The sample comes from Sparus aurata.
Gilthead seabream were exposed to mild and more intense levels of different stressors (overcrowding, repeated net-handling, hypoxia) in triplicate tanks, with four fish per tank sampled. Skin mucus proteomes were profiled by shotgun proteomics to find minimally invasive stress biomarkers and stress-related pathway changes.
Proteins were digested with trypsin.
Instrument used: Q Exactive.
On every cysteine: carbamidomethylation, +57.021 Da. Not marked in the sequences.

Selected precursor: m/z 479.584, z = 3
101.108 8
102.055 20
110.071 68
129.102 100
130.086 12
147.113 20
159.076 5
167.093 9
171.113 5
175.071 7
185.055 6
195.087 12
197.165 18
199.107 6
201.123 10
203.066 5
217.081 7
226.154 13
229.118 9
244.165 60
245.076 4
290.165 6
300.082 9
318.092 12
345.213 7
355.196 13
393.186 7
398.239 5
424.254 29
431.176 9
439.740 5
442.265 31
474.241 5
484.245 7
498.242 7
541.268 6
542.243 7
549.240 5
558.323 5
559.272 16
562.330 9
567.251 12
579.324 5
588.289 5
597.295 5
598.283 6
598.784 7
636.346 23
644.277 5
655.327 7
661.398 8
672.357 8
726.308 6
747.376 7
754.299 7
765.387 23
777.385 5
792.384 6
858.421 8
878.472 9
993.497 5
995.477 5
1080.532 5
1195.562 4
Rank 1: KIDSDLEGHPTPK
Probability correct: 99%
Modifications: none
Molecular formula: C62H101N17O22
Matched intensity: 82%
Backbone bonds with an ion: 11 of 12
Source protein: Transketolase (TKTL2, A0A671USA3)
Position in protein: 107-119
Organism: Sparus aurata
Precursor neutral mass: 1435.730 Da
Peak identities:
y_1 +K 147.113
y_2 +P 244.165
y_3 +T 345.213
y_4 +P 442.265
y_5 +H 579.324
y_5²⁺ 290.165
y_6 +G 636.346
y_7 +E 765.387
y_8 +L 878.472
y_8²⁺ 439.740
y_9 +D 993.497
y_10 +S 1080.532
y_11 +D 1195.562
y_11²⁺ 598.283
b_5 559.272
b_6 +L 672.357
b_8 +EG 858.421
b_9 +H 995.477
b_9²⁺ 498.242
b_11²⁺ +PT 597.295
y_1-H2O 129.102
y_1-NH3 130.086
y_2-H2O 226.154
y_4-H2O 424.254
y_7-H2O 747.376
b_5-NH3 542.243
b_6-NH3 655.327
b_11-H2O²⁺ 588.289
a_1 101.108
int(GH-CO) 167.093
int(PT-CO) 171.113
int(DS-CO) 175.071
int(DS-H2O) 185.055
int(GH) 195.087
int(PT) 199.107
int(ID-CO) 201.123
int(DS) 203.066
int(ID) 229.118
int(DSD-H2O) 300.082
int(DSD) 318.092
int(GHPT) 393.186
int(IDSD) 431.176
immonium E 102.055
immonium H 110.071
y_11²⁺ M+1 598.784